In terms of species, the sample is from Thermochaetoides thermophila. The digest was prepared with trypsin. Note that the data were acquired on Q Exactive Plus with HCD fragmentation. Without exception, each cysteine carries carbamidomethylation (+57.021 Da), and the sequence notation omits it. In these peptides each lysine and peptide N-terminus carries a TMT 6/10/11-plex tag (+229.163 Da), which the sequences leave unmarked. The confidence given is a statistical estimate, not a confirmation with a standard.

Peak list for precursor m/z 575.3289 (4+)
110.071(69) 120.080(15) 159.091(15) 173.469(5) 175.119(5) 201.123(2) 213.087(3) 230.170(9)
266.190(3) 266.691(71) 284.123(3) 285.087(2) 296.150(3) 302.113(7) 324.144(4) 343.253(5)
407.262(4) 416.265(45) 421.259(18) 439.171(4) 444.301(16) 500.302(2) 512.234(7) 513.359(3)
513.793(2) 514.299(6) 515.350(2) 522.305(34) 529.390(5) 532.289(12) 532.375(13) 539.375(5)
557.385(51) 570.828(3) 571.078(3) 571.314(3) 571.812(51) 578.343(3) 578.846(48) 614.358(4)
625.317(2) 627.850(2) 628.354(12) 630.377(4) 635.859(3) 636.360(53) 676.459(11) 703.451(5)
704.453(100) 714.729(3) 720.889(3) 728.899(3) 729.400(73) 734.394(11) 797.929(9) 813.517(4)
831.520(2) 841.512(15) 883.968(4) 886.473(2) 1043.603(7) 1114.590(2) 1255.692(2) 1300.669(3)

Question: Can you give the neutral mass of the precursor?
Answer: 2297.286 Da, found by subtracting 1.00728 from the m/z and multiplying the difference by 4.

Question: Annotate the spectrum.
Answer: y1 (175.119) | y2 (532.375) | y2^2+ (266.691) | y5 (831.520) | y5^2+ (416.265) | y7 (1043.603) | y7^2+ (522.305) | y8^2+ (578.846) | y9^2+ (636.360) | y10^2+ (729.400) | y11^2+ (797.929) | y11^3+ (532.289) | b1 (343.253) | b2 (444.301) | b3 (557.385) | b4 (704.453) | b5 (841.512) | b5^2+ (421.259) | b6^2+ (514.299) | b7^2+ (571.812) | b8 (1255.692) | b8^2+ (628.354) | b10^2+ (734.394) | b13^2+ (883.968) | y2-NH3 (515.350) | y3-NH3 (630.377) | y5-H2O (813.517) | y5-H2O^2+ (407.262) | y7-NH3^2+ (513.793) | y9-NH3^2+ (627.850) | y10-NH3^2+ (720.889) | b3-H2O (539.375) | a3 (529.390) | a4 (676.459) | prec-H2O^4+ (570.828) | prec-NH3^4+ (571.078) | PD internal (213.087) | PDA internal (284.123) | HW-CO internal (296.150) | WD internal (302.113) | HW internal (324.144) | HWD internal (439.171) | PDALD internal (512.234) | H immonium (110.071) | F immonium (120.080) | W immonium (159.091) | tag ion (230.170)

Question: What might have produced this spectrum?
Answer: ITLFHWDLPDALDKR 0.99

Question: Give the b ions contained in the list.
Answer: b1, b2, b3, b4, b5, b6, b7, b8, b10 and b13.